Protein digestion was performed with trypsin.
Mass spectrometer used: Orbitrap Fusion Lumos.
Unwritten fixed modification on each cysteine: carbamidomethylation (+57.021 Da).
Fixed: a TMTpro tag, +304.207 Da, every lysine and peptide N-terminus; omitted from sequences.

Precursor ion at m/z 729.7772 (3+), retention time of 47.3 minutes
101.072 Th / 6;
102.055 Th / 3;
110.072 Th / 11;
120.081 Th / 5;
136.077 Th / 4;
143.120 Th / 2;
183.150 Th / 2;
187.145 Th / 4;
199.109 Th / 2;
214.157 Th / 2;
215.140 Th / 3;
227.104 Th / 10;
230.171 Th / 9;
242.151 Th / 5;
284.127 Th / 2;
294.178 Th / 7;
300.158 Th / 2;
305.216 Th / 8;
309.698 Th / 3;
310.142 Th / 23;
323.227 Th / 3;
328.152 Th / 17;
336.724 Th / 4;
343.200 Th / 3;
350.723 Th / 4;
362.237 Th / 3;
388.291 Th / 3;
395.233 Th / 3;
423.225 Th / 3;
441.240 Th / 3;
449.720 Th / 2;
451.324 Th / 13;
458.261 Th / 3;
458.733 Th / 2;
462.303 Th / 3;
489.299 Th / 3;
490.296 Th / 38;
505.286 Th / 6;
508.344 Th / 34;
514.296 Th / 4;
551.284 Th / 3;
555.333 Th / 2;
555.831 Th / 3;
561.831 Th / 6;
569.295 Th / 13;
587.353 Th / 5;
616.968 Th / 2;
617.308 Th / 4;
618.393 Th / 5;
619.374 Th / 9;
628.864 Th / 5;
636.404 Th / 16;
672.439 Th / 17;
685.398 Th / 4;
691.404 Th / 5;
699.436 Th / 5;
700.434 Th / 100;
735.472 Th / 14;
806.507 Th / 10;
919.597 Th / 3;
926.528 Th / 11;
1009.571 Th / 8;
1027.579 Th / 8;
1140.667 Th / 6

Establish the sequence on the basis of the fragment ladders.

Given a precursor m/z of 729.7772 and a charge of 3+, the neutral mass equals 2186.310 Da.

The y ions, taken from the C-terminus, build up from water plus a proton (19.018):
y1 451.324: +432.306 = K(+304.21)
y2 508.344: +57.020 = G
y3 636.404: +128.060 = Q
y4 735.472: +99.068 = V
y5 806.507: +71.035 = A
y6 919.597: +113.090 = L/I
From the last y ion to the whole peptide (MH+): 1267.72 = a stretch that the mass alone does not identify

b series (read from the N-terminus; start 1.007, a proton):
b1 362.237: +361.230 = G with the terminal +304.21
b2 490.296: +128.059 = Q
b3 587.353: +97.057 = P
b4 700.434: +113.081 = L/I
b6 926.528: +226.094 = a mass that would fit E + P
b7 1027.579: +101.051 = T
b8 1140.667: +113.088 = L/I

Joining the ladders at b 1140.667 and y 919.597: 128.06 = Q

Partial sequence: GQPL<gap 226.094>TLQLAVQGK. Leu and Ile weigh the same, so both are written L.

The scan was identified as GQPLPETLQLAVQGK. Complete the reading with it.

The gap of 226.094 is PE, calculated 226.095.
Calculated mass 2186.292 Da; observed 2186.310 Da.

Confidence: firm, 99%
Peak identities:
101.072  Imm-Q
102.055  Imm-E
187.145  int(TL-CO)
199.109  int(PE-CO)
214.157  int(LQ-CO)
215.140  int(TL)
227.104  int(PE)
242.151  int(LQ)
305.216  tag ion
310.142  int(PET-H2O)
328.152  int(PET)
343.200  int(TLQ)
362.237  b1+
441.240  int(LPET)
451.324  y1+
462.303  a2+
490.296  b2+
508.344  y2+
569.295  int(PETLQ)
587.353  b3+
618.393  y3-H2O+
619.374  y3-NH3+
636.404  y3+
672.439  a4+
700.434  b4+
735.472  y4+
806.507  y5+
919.597  y6+
926.528  b6+
1009.571  b7-H2O+
1027.579  b7+
1140.667  b8+